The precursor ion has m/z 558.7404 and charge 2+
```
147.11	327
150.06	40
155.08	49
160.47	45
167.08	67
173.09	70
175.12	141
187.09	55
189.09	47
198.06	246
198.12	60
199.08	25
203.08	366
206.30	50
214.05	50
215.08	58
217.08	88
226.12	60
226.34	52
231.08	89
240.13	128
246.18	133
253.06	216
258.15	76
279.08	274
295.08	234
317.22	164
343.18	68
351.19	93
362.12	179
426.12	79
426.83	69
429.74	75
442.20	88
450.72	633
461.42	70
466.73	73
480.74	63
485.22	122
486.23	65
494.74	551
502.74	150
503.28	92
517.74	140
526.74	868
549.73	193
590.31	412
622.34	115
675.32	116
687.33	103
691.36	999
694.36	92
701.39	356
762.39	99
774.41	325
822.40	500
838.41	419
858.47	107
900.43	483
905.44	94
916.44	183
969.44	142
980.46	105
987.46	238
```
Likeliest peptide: M(ox)M(ox)MTSGEAVK
Estimated confidence: 65%
Next best: M(ox)MM(ox)TSGEAVK (confidence 35%)
Positional isomers that this scan does not fully resolve.
Peak identities for the leading candidate:
```
147.11	327 = y1
150.06	40 = ?
155.08	49 = ?
160.47	45 = ?
167.08	67 = ?
173.09	70 = ?
175.12	141 = ?
187.09	55 = ?
189.09	47 = ?
198.06	246 = ?
198.12	60 = ?
199.08	25 = ?
203.08	366 = ?
206.30	50 = ?
214.05	50 = ?
215.08	58 = ?
217.08	88 = ?
226.12	60 = ?
226.34	52 = ?
231.08	89 = b2-CH4SO
240.13	128 = ?
246.18	133 = y2
253.06	216 = ?
258.15	76 = ?
279.08	274 = ?
295.08	234 = b2
317.22	164 = y3
343.18	68 = ?
351.19	93 = ?
362.12	179 = b3-CH4SO
426.12	79 = b3
426.83	69 = ?
429.74	75 = ?
442.20	88 = ?
450.72	633 = ?
461.42	70 = ?
466.73	73 = ?
480.74	63 = ?
485.22	122 = y9(2+)
486.23	65 = ?
494.74	551 = ?
502.74	150 = ?
503.28	92 = y5
517.74	140 = ?
526.74	868 = prec-CH4SO(2+)
549.73	193 = prec-H2O(2+)
590.31	412 = y6
622.34	115 = ?
675.32	116 = ?
687.33	103 = ?
691.36	999 = y7
694.36	92 = ?
701.39	356 = ?
762.39	99 = ?
774.41	325 = ?
822.40	500 = y8
838.41	419 = ?
858.47	107 = ?
900.43	483 = ?
905.44	94 = y9-CH4SO
916.44	183 = ?
969.44	142 = y9
980.46	105 = ?
987.46	238 = ?
```

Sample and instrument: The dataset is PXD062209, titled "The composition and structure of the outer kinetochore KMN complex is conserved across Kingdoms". This one is from Arabidopsis thaliana. Sample conditions: material: cell suspension culture; extract: GSrhino affinity purification, on-bead digest. Digestion was done with trypsin. Mass spectrometer: Q Exactive.